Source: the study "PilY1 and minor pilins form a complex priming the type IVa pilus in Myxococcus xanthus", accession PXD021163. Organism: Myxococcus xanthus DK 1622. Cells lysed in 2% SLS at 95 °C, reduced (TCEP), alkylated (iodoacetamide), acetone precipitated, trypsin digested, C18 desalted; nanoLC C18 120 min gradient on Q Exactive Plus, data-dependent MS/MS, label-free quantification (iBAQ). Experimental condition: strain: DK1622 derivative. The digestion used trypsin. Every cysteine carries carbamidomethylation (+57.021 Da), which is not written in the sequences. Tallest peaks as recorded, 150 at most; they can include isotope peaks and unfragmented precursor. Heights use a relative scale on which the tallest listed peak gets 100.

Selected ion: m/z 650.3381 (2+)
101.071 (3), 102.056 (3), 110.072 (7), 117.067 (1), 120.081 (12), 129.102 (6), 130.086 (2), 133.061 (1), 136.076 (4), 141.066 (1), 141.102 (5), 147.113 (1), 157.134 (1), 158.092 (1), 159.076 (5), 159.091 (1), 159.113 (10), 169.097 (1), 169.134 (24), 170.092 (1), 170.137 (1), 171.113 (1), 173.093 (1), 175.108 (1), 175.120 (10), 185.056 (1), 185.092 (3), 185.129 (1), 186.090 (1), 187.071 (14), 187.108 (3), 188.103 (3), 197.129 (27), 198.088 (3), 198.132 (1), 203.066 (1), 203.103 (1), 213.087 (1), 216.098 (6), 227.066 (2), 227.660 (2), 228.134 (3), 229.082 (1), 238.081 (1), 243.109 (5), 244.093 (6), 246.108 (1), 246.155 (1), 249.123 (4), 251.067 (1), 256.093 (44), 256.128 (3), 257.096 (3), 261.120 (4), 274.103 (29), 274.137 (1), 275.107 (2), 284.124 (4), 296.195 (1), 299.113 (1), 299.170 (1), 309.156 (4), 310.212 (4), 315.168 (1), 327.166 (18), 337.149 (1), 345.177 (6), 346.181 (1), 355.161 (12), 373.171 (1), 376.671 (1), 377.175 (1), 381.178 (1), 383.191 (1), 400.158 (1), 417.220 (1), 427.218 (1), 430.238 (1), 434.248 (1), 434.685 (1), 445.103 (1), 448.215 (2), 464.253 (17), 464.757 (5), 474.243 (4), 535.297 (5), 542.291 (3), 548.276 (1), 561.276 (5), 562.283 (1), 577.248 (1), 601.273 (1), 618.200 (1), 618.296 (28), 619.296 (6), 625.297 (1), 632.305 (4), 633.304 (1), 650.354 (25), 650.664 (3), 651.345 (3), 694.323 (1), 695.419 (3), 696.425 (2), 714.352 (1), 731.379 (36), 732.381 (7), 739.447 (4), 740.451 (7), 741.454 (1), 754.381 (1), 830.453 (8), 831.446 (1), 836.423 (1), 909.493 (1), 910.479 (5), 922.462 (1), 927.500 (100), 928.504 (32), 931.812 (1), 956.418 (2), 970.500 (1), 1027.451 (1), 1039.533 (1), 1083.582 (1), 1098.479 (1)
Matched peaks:
  175.120 y1+ +R
  417.220 y4+ +AGN
  474.243 y5+ +G
  561.276 y6+ +S
  618.296 y7+ +G
  731.379 y8+ +I
  830.453 y9+ +V
  927.500 y10+ +P
  464.253 y10++
  187.071 b2+ +AD
  274.103 b3+ +S
  373.171 b4+ +V
  158.092 y1-NH3+
  601.273 y7-NH3+
  714.352 y8-NH3+
  909.493 y10-H2O+
  910.479 y10-NH3+
  256.093 b3-H2O+
  355.161 b4-H2O+
  159.076 a2+
  246.108 a3+
  345.177 a4+
  159.113 internal SV-CO
  169.097 internal SV-H2O
  169.134 internal VP-CO
  171.113 internal IG
  185.056 internal DS-H2O
  187.108 internal SV
  197.129 internal VP
  198.088 internal SGA-H2O
  203.066 internal DS
  216.098 internal SGA
  243.109 internal AGN
  296.195 internal VPV
  310.212 internal PVI
  315.168 internal IGSG
  170.137 internal VP-CO isotope
  198.132 internal VP isotope
  257.096 b3-H2O+ isotope
  275.107 b3+ isotope
  346.181 a4+ isotope
  464.757 y10++ isotope
  562.283 y6+ isotope
  619.296 y7+ isotope
  732.381 y8+ isotope
  928.504 y10+ isotope
Peptide candidates:
#1 ADSVPVIGSGAGNR - 99%
Molecular formula: C53H90N18O20
Calculated monoisotopic mass: 1298.6579 Da
Source protein: Membrane protein (MXAN_5854, Q1D032)
Location: 2-15
Protein's organism: Myxococcus xanthus
Precursor neutral mass: 1298.662 Da